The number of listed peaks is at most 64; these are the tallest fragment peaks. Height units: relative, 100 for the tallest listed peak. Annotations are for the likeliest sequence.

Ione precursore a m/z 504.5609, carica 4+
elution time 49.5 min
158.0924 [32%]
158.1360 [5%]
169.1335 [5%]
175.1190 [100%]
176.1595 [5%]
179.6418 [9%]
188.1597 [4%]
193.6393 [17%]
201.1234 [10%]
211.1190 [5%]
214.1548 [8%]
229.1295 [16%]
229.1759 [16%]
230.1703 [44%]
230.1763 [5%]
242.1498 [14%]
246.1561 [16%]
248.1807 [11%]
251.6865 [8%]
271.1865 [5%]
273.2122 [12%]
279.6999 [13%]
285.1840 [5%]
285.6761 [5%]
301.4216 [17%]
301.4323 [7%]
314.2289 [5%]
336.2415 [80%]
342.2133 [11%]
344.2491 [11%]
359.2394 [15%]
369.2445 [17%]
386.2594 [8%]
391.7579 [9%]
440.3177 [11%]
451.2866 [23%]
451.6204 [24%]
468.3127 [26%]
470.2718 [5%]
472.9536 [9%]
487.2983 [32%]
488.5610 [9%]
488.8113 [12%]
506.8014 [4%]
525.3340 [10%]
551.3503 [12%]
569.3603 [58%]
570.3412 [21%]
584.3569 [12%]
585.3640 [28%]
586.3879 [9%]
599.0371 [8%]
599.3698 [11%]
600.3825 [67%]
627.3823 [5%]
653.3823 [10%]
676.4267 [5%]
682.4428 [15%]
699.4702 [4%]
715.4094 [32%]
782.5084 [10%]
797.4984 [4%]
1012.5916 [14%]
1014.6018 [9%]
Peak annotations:
175.12 y1 +R
246.16 y2 +A
359.24 y3 +L
487.30 y4 +Q
600.38 y5 +I
715.41 y6 +D
585.36 y8^2 +PK(tmt)
193.64 b1^2 +(tmt)-R
586.39 b3 +VT
699.47 b4 +I
158.09 y1-NH3
229.13 y2-NH3
342.21 y3-NH3
470.27 y4-NH3
468.31 b2-NH3
569.36 b3-NH3
285.18 b3-NH3^2
682.44 b4-NH3
782.51 b5-CH4SO
488.56 precursor-CH4SO^4
201.12 VT internal
214.15 IQ-CO internal
242.15 IQ internal
570.34 PK(tmt)D internal
230.17 whole tag
488.81 precursor-CH4SO^4 13C
Possible sequences: {"(tmt)-RVTIM(ox)PK(tmt)DIQLAR": "very strong"}
Modifications: a TMT 6/10/11-plex tag on the N-terminus, oxidation on M5 and a TMT 6/10/11-plex tag on K7 | Calculated mass: 2014.2127 Da | Intensity explained: 59% | Cleavages seen: 10 of 12 | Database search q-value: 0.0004 | Residues whose order the peaks leave open: V2-T3, P6-K7

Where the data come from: Organism of origin: Mus musculus. The sample: run type: fraction series; material: hippocampus; time: 12 months of age; extract: RIPA-insoluble fraction (8 M urea, 2% SDS); tmt mix: wild type and N40K transgenic; fraction: 29. Protease used: trypsin. MS/MS on Q Exactive HF, fragmentation by HCD.